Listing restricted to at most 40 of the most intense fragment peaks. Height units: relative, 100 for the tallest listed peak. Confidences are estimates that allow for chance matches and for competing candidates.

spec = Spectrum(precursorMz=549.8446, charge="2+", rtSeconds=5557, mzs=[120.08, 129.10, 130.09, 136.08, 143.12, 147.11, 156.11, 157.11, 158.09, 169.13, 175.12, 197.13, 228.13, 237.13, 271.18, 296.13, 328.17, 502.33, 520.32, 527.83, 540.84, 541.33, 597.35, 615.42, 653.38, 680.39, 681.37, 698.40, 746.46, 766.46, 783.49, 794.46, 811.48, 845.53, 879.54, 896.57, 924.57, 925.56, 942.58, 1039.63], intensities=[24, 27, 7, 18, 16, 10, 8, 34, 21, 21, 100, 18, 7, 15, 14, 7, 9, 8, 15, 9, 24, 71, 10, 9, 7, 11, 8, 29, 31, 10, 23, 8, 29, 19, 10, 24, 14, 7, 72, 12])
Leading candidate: RPVMLTLLR
Certainty: 99%
Other contenders: nothing close
Modified residues: none
Formula: C49H91N15O11S
Mass error: +0.3 ppm
Matched intensity: 77%
Cleavages seen: 8 of 8
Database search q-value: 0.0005
Protein: E3 ubiquitin-protein ligase HUWE1 (HUWE1, Q7Z6Z7)
Residues: 1676-1684
Organism: Homo sapiens
Measured neutral mass: 1097.675 Da
Stretches of unproven order: none
Interpreted peaks:
175.12	y1
502.33	y4
615.42	y5
746.46	y6
845.53	y7
942.58	y8
597.35	b5
698.40	b6
811.48	b7
924.57	b8
157.11	y1-H2O
158.09	y1-NH3
271.18	y2-NH3
925.56	y8-NH3
237.13	b2-NH3
680.39	b6-H2O
681.37	b6-NH3
794.46	b7-NH3
783.49	a7
896.57	a8
540.84	prec-H2O++
541.33	prec-NH3++
169.13	internal PV-CO
197.13	internal PV
328.17	internal PVM

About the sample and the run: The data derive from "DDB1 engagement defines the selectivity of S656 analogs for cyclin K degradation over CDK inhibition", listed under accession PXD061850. organism=Homo sapiens. The study characterises S656, a molecular glue degrader that drives CRL4-dependent degradation of cyclin K, found in a phenotypic screen of primary acute myeloid leukemia specimens. Whole-proteome mass spectrometry compared OCI-AML5 cells treated for 5 hours with 8 µM S656 or DMSO vehicle in biological triplicate. Conditions of this sample: strain: OCI-AML5; material: cells. Protease: trypsin. The measurements used Q Exactive HF as the mass spectrometer and HCD for fragmentation.